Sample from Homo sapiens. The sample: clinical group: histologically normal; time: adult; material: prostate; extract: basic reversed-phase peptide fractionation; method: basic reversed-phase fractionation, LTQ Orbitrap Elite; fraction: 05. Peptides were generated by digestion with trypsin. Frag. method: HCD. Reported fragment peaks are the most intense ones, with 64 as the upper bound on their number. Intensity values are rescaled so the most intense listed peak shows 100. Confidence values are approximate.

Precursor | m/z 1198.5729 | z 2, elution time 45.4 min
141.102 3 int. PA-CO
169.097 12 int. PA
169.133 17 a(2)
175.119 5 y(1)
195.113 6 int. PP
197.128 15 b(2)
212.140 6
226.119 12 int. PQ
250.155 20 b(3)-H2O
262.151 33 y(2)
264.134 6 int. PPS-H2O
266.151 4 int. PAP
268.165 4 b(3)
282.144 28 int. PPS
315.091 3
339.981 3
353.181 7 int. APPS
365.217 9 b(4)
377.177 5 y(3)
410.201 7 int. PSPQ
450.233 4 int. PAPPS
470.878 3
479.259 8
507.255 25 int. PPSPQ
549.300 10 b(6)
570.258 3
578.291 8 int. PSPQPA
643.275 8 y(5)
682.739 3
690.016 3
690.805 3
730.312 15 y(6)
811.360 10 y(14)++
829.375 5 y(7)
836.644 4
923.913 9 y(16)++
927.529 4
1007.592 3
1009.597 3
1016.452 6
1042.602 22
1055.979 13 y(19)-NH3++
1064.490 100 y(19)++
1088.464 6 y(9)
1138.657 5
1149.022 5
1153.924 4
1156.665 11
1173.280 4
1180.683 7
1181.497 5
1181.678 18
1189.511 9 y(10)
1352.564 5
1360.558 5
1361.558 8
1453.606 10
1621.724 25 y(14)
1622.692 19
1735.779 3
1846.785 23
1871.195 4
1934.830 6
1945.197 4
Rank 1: VPAPPSPQPATYTC(+57.02)VVSHEDSR at M+1
Assignment confidence: high
Also possible: none in contention
Elemental formula: C103H159N29O35S; Monoisotopic mass: 2394.1274 Da; Explained intensity: 66%; Backbone bonds with an ion: 13 of 21; Observed mass: 2395.131 Da (M+1 peak); Residues the ladder does not order: V1-P2, P5-S6, P7-Q8, P9-Y12, C14-V15, H18-E19